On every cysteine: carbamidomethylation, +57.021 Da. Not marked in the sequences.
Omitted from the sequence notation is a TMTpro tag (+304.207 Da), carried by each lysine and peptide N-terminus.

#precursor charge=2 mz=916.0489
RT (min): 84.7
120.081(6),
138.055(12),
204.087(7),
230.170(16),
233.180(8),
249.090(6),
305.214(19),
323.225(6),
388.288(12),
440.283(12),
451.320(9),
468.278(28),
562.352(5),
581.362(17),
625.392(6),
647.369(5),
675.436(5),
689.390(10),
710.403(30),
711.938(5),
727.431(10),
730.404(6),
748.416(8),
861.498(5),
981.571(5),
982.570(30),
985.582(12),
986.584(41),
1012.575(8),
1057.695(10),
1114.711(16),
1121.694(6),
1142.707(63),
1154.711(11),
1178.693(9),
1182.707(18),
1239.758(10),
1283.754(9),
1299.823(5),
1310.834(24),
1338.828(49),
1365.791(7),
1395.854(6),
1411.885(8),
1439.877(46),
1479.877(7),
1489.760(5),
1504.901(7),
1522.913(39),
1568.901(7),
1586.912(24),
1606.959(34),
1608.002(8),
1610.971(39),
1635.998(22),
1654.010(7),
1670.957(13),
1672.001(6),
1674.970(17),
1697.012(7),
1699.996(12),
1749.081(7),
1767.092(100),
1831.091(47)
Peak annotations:
305.214: whole tag
440.283: a1+
468.278: b1+
581.362: b2+
625.392: y6-CH4SO+
675.436: int LEK
689.390: y6+
710.403: b3+
1057.695: y7-CH4SO+
1114.711: a4+
1121.694: y7+
1142.707: b4+
1239.758: b5+
1299.823: y9-CH4SO+
1310.834: a6+
1338.828: b6+
1411.885: a7+
1439.877: b7+
1522.913: b8-CH4SO+
1568.901: b8-H2O+
1586.912: b8+
1635.998: b9-CH4SO+
1672.001: a9+
1699.996: b9+
1831.091: p+
Best hit: YLEKPVTM[Oxidation]LL
How sure: 0.99
Chemical formula: C73[13C]14H145N13[15N]4O22S | Theoretical neutral mass: 1830.0822 Da | Precursor mass error: +0.6 ppm | Intensity explained: 49% | Bond coverage: 9 of 9 | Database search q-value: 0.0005 | Precursor neutral mass: 1830.083 Da

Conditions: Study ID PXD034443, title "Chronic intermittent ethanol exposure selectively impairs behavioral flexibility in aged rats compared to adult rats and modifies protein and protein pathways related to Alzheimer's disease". organism=Rattus norvegicus. Sample details: material: hippocampus; time: aged (70 weeks old at start); tmt mix: ethanol gavage and water gavage rats; fraction: 12. The protein sample was treated with trypsin for digestion. Spectra were acquired on Q Exactive HF.